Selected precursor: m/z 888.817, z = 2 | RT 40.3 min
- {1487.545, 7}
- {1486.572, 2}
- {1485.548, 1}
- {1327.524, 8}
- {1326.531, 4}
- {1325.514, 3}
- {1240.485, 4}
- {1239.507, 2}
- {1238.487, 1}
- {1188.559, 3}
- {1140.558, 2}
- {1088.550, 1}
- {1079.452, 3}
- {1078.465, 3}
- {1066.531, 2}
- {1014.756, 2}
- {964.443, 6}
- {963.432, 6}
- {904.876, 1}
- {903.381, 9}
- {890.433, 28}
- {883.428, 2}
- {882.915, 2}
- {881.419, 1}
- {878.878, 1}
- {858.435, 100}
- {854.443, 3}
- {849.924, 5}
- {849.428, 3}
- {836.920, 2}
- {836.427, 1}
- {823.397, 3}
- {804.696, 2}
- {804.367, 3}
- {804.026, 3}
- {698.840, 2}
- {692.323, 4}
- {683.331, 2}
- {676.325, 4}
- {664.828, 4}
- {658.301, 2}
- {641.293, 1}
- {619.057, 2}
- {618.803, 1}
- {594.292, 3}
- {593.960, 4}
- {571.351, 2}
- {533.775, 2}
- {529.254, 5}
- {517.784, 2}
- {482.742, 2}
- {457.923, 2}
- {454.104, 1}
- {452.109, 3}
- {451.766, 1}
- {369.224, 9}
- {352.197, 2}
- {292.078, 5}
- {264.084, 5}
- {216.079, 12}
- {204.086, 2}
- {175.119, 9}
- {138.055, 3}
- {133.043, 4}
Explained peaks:
- y1, 175.119
- y3, 369.224
- y4, 529.254
- y5, 658.301
- y8, 963.432
- y9, 1078.465
- y10, 1238.487
- y11, 1325.514
- y12, 1485.548
- b2, 292.078
- b3, 452.109
- y3-NH3, 352.197
- a1, 133.043
- a2, 264.084
- y8 13C, 964.443
Putative IDs:
* C[+57.0215]MC[+57.0215]SC[+57.0215]DGTFEC[+57.0215]PPR, probability 0.99
PTMs: carbamidomethylation on C1, carbamidomethylation on C3, carbamidomethylation on C5 and carbamidomethylation on C11
Formula: C68H105N21O25S5
Backbone bonds with an ion: 9 of 13
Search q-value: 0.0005
Protein's organism: Dreissena polymorpha

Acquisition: The sample analysed here came from Dreissena polymorpha. The proteins had been digested by trypsin. The spectra were recorded on Q Exactive HF.